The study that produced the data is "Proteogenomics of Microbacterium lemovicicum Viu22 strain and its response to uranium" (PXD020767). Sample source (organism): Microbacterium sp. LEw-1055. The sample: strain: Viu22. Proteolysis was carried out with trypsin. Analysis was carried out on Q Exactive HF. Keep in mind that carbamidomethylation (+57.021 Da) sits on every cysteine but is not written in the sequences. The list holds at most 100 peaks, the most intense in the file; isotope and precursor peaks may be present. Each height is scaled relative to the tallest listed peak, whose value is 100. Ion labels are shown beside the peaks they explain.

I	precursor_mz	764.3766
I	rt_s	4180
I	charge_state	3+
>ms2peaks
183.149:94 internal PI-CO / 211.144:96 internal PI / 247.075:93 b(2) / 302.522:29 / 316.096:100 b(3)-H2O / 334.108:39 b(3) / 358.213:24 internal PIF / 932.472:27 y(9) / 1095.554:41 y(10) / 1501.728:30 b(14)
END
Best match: MDSVPIFPATHYAAGTETVQR
Conf.: good
Modifications: none | Chemical formula: C101H155N27O32S | Theoretical neutral mass: 2290.1052 Da | Explained intensity: 95% | Cleavages seen: 5 of 20 | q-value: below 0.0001 | Neutral mass: 2290.108 Da | Residues the ladder does not order: M1-D2, V4-H11, G15-R21